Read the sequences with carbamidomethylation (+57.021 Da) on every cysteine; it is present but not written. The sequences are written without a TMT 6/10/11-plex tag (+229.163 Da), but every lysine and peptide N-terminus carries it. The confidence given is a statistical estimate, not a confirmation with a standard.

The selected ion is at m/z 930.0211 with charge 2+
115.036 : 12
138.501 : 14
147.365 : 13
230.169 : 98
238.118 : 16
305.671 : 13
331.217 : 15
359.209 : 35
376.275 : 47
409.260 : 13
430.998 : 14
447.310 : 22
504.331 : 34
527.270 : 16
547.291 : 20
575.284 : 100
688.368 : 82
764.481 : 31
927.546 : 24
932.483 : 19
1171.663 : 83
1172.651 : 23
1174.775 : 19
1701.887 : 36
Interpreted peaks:
575.284  b3
230.169  tag ion
1171.663  y7
688.368  b4
376.275  y1
359.209  b1
504.331  y2
764.481  y4
927.546  y5
547.291  a3
932.483  b6
331.217  a1
Peptide call: ESELPFYFLQK
ID confidence: very high, 99%
PTMs: only the fixed ones
Molecular formula: C84[13C]8H137N15[15N]2O23
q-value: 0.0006
Protein's organism: Gallus gallus
Order not fixed by the main ion series: S2-E3, P5-F6, F8-L9

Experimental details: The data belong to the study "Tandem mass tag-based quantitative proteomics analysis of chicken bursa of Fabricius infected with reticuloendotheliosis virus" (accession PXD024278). The sample comes from Gallus gallus. Digestion: trypsin. Instrument: Q Exactive Plus; fragmentation: HCD.